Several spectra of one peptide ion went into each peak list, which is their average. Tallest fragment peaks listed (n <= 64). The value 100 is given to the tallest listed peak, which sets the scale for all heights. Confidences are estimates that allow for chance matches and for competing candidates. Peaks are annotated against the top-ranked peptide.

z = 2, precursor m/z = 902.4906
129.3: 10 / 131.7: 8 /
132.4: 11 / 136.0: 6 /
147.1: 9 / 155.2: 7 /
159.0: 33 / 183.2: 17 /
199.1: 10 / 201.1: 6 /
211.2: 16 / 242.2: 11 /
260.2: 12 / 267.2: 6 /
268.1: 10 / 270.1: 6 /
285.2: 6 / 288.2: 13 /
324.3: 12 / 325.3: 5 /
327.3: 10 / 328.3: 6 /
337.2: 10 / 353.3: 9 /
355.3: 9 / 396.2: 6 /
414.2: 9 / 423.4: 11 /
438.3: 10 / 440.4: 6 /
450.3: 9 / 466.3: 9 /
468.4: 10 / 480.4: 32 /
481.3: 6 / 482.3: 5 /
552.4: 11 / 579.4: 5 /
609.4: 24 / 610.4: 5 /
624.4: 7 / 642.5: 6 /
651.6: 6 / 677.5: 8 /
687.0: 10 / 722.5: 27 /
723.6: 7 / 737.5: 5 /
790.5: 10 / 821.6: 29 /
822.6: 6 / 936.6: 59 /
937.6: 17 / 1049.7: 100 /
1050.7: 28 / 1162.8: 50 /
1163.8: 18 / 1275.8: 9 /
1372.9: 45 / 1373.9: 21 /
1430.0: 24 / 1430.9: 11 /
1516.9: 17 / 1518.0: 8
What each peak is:
147.1  y1
423.4  y3
480.4  y4
609.4  y5
722.5  y6
821.6  y7
936.6  y8
1049.7  y9
1162.8  y10
1275.8  y11
1372.9  y12
687.0  y12++
1430.0  y13
1516.9  y14
159.0  b2
288.2  b3
642.5  b7
242.2  y2-H2O
270.1  b3-H2O
414.2  b5-H2O
624.4  b7-H2O
737.5  b8-H2O
260.2  a3 or y2
481.3  y4 M+1
610.4  y5 M+1
723.6  y6 M+1
822.6  y7 M+1
937.6  y8 M+1
1050.7  y9 M+1
1163.8  y10 M+1
1373.9  y12 M+1
1430.9  y13 M+1
1518.0  y14 M+1
Plausible peptides: {"SAESGPLLLDVLEGYLK": "confident"}
Modified residues: none; Elemental formula: C82H134N18O27; Backbone bonds with an ion: 14 of 16; Order not fixed by the main ion series: S1-A2, Y15-L16

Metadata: Sampled organism(s): Zea mays. The spectra were recorded with HCD fragmentation. Fragment tolerance: 0.5 m/z.